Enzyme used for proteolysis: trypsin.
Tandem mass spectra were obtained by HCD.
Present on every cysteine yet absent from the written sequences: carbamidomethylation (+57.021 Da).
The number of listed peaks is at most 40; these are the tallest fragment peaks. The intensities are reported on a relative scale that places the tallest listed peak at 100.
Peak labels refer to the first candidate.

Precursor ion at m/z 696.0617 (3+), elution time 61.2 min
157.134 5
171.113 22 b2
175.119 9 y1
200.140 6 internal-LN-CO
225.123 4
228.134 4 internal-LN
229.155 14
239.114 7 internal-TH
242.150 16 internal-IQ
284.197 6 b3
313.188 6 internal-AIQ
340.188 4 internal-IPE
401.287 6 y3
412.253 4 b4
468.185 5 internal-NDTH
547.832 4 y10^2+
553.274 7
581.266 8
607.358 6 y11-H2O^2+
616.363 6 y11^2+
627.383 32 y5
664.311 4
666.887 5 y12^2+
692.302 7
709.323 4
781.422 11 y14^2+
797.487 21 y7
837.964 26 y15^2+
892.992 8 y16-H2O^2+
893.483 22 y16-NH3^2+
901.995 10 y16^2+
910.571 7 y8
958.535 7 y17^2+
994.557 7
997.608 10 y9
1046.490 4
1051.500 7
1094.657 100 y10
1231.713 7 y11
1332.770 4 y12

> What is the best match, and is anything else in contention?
{"VAIQLNDTHPSIGIPELIR": "secure"}

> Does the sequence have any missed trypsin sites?
No missed sites.

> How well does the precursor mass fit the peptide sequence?
Computed m/z 696.0600, giving +2.4 ppm error.